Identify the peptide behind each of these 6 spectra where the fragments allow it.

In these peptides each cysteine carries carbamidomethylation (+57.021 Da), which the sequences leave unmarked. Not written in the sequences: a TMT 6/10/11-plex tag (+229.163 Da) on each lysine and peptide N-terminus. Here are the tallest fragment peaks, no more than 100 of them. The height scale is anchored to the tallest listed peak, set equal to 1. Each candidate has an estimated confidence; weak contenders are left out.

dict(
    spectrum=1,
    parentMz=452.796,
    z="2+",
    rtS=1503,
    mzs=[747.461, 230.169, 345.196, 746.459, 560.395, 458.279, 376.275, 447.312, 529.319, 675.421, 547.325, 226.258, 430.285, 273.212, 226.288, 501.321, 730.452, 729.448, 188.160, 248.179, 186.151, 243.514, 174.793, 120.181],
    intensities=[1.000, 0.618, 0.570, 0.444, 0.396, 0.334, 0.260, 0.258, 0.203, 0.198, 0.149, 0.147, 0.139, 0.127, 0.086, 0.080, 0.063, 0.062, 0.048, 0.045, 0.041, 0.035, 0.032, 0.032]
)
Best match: unidentified

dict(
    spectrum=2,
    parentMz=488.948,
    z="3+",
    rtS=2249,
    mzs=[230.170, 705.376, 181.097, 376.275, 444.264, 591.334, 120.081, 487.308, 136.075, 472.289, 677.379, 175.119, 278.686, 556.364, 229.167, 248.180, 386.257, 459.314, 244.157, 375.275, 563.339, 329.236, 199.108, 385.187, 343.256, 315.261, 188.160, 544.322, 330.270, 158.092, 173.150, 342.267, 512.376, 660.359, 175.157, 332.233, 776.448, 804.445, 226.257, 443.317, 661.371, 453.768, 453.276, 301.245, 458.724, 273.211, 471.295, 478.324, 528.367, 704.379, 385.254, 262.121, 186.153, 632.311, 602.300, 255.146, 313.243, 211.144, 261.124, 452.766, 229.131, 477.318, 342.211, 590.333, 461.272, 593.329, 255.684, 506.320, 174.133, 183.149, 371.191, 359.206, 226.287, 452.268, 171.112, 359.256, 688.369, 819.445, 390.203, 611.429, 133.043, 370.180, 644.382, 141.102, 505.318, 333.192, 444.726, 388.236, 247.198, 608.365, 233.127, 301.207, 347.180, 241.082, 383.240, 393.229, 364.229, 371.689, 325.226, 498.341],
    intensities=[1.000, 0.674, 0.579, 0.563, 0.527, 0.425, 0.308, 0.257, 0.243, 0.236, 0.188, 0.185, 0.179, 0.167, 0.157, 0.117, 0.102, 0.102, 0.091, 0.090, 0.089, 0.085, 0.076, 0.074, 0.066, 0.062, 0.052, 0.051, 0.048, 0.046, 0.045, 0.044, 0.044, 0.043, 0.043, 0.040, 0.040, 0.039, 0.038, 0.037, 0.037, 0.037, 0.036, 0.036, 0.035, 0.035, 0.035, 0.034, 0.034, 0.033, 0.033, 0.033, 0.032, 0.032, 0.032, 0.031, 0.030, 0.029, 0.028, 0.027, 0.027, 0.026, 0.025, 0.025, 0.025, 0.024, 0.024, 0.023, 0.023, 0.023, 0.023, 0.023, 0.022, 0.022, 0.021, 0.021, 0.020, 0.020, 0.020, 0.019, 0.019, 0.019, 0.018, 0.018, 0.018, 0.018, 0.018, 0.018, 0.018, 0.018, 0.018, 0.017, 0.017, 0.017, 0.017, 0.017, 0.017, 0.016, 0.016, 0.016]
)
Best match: unidentified

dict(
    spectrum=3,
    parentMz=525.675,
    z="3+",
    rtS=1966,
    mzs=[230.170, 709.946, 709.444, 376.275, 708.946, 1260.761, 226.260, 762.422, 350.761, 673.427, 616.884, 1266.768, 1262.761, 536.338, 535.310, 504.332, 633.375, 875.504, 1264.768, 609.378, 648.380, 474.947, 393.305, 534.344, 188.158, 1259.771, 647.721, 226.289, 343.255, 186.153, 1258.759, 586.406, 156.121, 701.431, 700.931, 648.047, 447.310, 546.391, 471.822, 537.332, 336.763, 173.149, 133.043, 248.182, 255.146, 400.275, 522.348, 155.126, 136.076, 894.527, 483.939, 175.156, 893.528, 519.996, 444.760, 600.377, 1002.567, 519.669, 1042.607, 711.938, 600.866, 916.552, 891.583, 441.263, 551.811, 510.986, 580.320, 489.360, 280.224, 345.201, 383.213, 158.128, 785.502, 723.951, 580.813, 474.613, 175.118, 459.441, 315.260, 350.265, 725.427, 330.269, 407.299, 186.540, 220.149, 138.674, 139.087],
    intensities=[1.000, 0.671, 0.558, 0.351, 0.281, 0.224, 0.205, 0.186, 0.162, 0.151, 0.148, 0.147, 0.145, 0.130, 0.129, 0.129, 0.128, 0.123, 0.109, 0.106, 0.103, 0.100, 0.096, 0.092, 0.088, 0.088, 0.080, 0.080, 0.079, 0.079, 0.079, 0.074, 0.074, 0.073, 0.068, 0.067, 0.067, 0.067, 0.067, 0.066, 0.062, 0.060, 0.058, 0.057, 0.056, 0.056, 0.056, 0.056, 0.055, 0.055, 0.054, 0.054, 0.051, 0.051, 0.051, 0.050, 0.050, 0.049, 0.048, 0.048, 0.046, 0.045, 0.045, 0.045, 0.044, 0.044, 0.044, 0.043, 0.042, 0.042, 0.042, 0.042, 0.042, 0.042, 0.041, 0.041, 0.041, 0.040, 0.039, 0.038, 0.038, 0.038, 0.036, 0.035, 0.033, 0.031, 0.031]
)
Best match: LKIEEQK, leaning, 75%; else IKLEEQK, doubtful, 15%
Leucine and isoleucine cannot be told apart here.
Fragment assignments, assuming the first:
230.170: tag ion
315.260: a1
343.255: b1
350.761: b2²⁺
376.275: y1
407.299: b3²⁺
471.822: b4²⁺
504.332: y2
519.669: precursor-H2O³⁺
519.996: precursor-NH3³⁺
536.338: b5²⁺
600.377: b6²⁺
616.884: y6²⁺
633.375: y3
762.422: y4
875.504: y5

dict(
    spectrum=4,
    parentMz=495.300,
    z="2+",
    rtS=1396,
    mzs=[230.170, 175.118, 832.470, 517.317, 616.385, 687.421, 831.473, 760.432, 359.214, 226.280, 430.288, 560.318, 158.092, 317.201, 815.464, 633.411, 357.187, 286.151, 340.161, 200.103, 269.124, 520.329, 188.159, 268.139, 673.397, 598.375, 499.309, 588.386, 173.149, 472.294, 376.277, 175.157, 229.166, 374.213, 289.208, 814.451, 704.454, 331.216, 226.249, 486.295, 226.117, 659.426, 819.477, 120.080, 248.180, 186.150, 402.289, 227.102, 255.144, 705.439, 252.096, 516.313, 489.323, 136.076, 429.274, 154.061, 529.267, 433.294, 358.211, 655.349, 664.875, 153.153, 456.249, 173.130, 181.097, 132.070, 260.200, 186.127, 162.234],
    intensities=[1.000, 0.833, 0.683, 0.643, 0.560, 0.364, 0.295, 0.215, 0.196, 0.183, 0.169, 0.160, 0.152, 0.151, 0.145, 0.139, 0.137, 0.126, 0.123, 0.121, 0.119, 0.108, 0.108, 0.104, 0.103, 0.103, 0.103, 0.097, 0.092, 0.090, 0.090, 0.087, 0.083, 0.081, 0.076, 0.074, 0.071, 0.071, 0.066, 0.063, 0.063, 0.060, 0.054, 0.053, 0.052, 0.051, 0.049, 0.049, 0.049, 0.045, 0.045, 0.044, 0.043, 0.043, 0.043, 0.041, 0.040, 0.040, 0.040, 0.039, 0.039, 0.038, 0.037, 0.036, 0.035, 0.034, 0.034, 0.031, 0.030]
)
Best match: SLSVAQR, leaning, 80%
Fragment assignments:
158.092: y1-NH3
175.118: y1
200.103: int AQ
230.170: tag ion
286.151: y2-NH3
289.208: a1
317.201: b1
357.187: y3-NH3
374.213: y3
402.289: a2
430.288: b2
486.295: precursor-H2O²⁺
489.323: a3
499.309: b3-H2O
517.317: b3
560.318: y5
588.386: a4
598.375: b4-H2O
616.385: b4
659.426: a5
673.397: y6
687.421: b5

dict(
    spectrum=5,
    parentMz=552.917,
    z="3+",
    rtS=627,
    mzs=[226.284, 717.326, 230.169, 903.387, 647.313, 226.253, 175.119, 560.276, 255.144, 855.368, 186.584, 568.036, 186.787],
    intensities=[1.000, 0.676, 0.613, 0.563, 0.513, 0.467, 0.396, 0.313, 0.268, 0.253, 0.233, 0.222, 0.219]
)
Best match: unassigned

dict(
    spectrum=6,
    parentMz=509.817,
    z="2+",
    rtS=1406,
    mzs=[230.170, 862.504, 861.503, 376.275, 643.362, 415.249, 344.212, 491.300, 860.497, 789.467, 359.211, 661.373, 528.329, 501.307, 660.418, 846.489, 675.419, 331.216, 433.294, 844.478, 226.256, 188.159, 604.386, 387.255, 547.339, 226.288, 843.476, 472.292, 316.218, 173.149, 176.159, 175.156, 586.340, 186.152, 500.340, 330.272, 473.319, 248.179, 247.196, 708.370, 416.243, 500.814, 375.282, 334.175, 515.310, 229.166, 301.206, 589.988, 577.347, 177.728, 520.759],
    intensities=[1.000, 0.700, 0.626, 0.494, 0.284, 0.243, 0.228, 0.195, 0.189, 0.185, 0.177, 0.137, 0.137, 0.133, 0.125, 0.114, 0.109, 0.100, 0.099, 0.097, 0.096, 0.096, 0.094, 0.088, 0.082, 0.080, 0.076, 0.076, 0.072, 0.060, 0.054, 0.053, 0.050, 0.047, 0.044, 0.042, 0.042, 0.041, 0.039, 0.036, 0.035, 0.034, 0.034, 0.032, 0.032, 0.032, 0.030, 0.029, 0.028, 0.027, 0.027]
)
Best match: unknown

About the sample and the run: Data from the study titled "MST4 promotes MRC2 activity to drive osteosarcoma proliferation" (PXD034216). The analysed material came from Homo sapiens. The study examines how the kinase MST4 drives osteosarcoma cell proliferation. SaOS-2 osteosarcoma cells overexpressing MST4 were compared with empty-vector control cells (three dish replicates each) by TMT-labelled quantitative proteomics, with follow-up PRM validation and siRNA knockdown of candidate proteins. Protease for the digest: trypsin. Mass spectrometer Orbitrap Fusion, fragmentation HCD.